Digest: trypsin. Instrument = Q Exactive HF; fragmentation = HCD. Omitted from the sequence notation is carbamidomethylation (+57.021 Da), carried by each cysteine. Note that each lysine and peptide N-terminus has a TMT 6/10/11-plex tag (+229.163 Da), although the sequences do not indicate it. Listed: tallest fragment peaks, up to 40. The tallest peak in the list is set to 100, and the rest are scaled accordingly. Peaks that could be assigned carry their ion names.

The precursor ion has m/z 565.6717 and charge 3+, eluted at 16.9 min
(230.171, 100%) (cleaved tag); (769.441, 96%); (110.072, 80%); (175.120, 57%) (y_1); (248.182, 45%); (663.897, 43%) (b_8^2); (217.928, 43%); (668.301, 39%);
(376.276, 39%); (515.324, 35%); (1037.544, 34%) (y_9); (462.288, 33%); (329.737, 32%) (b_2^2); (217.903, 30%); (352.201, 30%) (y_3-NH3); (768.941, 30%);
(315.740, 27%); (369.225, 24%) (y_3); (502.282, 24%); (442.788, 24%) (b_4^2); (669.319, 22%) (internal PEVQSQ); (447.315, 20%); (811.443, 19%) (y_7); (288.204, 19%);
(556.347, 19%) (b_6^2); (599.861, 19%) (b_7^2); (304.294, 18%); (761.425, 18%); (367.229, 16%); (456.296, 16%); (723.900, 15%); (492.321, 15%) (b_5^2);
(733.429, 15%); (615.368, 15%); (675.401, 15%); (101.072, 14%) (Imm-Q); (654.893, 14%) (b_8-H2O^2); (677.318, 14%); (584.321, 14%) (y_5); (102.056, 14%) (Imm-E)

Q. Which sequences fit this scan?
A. {"AKPEVQSQPPR": 0.99}

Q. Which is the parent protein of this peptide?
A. G3BP stress granule assembly factor 2 (G3bp2, A0ABK0L449), residues 297 to 307.

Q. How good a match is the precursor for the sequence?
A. Referenced to the computed m/z of 565.6700, the error is +3.0 ppm.

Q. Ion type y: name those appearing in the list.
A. y1, y3, y5, y7 and y9.

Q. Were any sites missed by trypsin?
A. Count: 0.